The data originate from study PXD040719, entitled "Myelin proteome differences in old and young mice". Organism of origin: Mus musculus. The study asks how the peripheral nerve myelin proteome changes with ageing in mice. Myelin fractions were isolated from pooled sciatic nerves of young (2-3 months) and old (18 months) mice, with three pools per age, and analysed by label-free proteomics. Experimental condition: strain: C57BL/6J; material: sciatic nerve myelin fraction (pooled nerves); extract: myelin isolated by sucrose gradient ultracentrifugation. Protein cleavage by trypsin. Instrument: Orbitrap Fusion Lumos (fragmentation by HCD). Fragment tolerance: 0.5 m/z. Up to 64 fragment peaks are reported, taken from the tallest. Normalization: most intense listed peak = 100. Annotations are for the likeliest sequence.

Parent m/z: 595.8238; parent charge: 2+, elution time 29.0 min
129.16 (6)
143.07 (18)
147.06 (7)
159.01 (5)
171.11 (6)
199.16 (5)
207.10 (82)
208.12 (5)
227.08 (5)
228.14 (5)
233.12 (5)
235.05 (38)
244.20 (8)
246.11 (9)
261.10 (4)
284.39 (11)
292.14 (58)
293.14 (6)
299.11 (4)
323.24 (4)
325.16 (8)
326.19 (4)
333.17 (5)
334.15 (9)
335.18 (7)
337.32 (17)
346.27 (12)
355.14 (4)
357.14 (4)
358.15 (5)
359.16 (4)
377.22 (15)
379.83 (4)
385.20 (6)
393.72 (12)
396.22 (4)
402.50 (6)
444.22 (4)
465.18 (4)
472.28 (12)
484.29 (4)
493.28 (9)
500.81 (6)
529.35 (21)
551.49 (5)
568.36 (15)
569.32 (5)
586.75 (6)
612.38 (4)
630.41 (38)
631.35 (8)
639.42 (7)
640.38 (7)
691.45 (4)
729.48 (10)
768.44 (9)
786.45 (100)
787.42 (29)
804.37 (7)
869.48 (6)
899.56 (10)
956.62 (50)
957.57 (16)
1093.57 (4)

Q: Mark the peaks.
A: {"y1-H2O": 129.16, "y1": 147.06, "a2": 207.10, "y2-H2O": 228.14, "b2": 235.05, "y2": 246.11, "b3": 292.14, "y3-H2O": 357.14, "y3-NH3": 358.15, "a4": 377.22, "y8++": 393.72, "b5-H2O": 444.22, "y4": 472.28, "y5": 529.35, "y6-H2O": 612.38, "y6": 630.41, "y6 iso1": 631.35, "a8": 691.45, "y7": 729.48, "y8-H2O": 768.44, "y8": 786.45, "y8 iso1": 787.42, "y9": 899.56, "y10": 956.62, "y10 iso1": 957.57}

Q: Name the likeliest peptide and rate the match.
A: SFGIGVTGPEVK (0.99)

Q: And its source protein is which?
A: Periaxin (Prx, A0A5F8MQ58), residues 559 to 570.

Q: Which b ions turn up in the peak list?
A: b2 and b3.